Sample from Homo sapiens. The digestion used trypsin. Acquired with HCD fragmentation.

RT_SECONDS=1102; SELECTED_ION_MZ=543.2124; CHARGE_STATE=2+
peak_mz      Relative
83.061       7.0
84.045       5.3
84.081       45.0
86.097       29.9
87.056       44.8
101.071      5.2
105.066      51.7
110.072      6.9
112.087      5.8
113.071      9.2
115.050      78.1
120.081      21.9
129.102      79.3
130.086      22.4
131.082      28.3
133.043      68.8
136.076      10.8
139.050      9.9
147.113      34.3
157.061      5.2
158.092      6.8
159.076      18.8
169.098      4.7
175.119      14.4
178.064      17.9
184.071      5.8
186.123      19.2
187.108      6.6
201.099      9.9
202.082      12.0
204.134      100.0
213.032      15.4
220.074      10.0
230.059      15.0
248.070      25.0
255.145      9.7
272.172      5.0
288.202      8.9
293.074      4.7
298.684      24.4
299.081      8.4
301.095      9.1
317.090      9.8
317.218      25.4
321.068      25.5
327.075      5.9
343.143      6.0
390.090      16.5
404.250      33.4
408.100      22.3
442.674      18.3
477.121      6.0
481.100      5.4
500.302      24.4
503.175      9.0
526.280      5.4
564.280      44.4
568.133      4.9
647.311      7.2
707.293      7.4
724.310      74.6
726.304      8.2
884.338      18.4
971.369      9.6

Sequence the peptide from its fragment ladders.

Converting the precursor at m/z 543.2124 (2+) to neutral mass gives 1084.410 Da.

y ions: C-terminus first, starting mass water plus a proton (19.018):
y1 147.113: +128.095 = K
y2 204.134: +57.021 = G
y3 317.218: +113.084 = L/I
y4 404.250: +87.032 = S
y5 564.280: +160.030 = C(+57.02)
y6 724.310: +160.030 = C(+57.02)
y7 884.338: +160.028 = C(+57.02)
y8 971.369: +87.031 = S
Intact peptide (MH+) less the final y ion: 114.05 = a mass that would fit N, or G + G

In the b series, reading runs from the N-terminus and begins at a proton (1.007):
b? 115.050: +114.043 = a mass that would fit N, or G + G
b? 202.082: +87.032 = S

Sequence with mass gaps: <114.043>SC[Carbamidomethyl]C[Carbamidomethyl]C[Carbamidomethyl]SLGK. Any L could be I.

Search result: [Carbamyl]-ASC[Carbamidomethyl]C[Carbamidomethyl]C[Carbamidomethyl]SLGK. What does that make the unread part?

114.043: [Carbamyl]-A, 114.043 by calculation
The whole peptide comes to 1084.410 Da, against 1084.410 measured.

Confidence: 99%
Peak identities: 84.081 (K-17 immonium) | 86.097 (L/I immonium) | 87.056 (a1) | 115.050 (b1) | 129.102 (y1-18) | 130.086 (y1-17) | 133.043 (C(cam) immonium) | 147.113 (y1) | 184.071 (b2-18) | 186.123 (y2-18) | 187.108 (y2-17) | 202.082 (b2) | 204.134 (y2) | 220.074 (internal SC[Carbamidomethyl]-28) | 230.059 (internal SC[Carbamidomethyl]-18) | 248.070 (internal SC[Carbamidomethyl]) | 293.074 (internal C[Carbamidomethyl]C[Carbamidomethyl]-28) | 317.218 (y3) | 321.068 (internal C[Carbamidomethyl]C[Carbamidomethyl]) | 390.090 (internal SC[Carbamidomethyl]C[Carbamidomethyl]-18) | 404.250 (y4) | 408.100 (internal SC[Carbamidomethyl]C[Carbamidomethyl]) | 442.674 (y7^2) | 481.100 (internal C[Carbamidomethyl]C[Carbamidomethyl]C[Carbamidomethyl]) | 564.280 (y5) | 568.133 (internal SC[Carbamidomethyl]C[Carbamidomethyl]C[Carbamidomethyl]) | 724.310 (y6) | 884.338 (y7) | 971.369 (y8)